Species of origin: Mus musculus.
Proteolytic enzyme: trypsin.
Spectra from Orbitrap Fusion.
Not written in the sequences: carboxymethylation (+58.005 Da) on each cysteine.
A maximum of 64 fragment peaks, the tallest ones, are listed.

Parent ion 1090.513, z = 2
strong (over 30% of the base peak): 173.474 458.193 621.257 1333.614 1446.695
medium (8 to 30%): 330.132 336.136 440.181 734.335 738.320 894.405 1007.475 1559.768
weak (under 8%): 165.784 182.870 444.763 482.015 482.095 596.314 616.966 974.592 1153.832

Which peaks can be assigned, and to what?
[(1333.614, "y12"), (621.257, "b5"), (1446.695, "y13"), (458.193, "b4"), (894.405, "y8"), (330.132, "b3"), (440.181, "b4-H2O"), (734.335, "b6"), (336.136, "y2"), (1007.475, "y9"), (1559.768, "y14"), (738.320, "y6")]

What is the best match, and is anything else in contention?
[Acetyl]-ADTQYILPNDIGVSSLDCR [confident, 99%]

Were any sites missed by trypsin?
It has none.

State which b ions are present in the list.
b3, b4, b5 and b6.